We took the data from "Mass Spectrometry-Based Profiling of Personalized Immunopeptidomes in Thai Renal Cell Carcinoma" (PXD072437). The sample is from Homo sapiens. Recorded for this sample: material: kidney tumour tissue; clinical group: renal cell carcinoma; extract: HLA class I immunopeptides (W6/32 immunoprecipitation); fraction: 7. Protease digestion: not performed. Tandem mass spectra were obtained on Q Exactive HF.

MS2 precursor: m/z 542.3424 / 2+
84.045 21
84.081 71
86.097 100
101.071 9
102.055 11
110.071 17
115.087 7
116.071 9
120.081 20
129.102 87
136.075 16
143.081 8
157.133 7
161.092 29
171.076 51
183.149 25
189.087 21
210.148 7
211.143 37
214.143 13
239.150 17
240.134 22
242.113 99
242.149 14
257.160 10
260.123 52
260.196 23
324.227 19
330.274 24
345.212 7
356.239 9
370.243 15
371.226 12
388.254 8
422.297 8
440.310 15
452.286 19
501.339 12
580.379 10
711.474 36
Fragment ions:
* 260.196 = y2
* 388.254 = y3
* 501.339 = y4
* 711.474 = y6
* 356.239 = y6^2+
* 189.087 = b2
* 260.123 = b3
* 370.243 = y3-H2O
* 371.226 = y3-NH3
* 171.076 = b2-H2O
* 242.113 = b3-H2O
* 161.092 = a2
* 183.149 = LP-CO internal
* 211.143 = LP internal
* 242.149 = IQ internal
* 257.160 = QK internal
* 324.227 = LPI internal
* 452.286 = PIIQ internal
* 580.379 = PIIQK internal
* 84.045 = immonium Q-NH3
* 84.081 = immonium K-NH3
* 86.097 = immonium L/I
* 101.071 = immonium Q
Putative peptide: TSALPIIQKL [99%]
Chemical formula: C50H90N12O14; Calculated mass: 1082.6699 Da; Mass error: +0.3 ppm; Intensity explained: 70%; Bonds covered: 6 of 9; Order taken from the database: T1-S2, P5-I6, K9-L10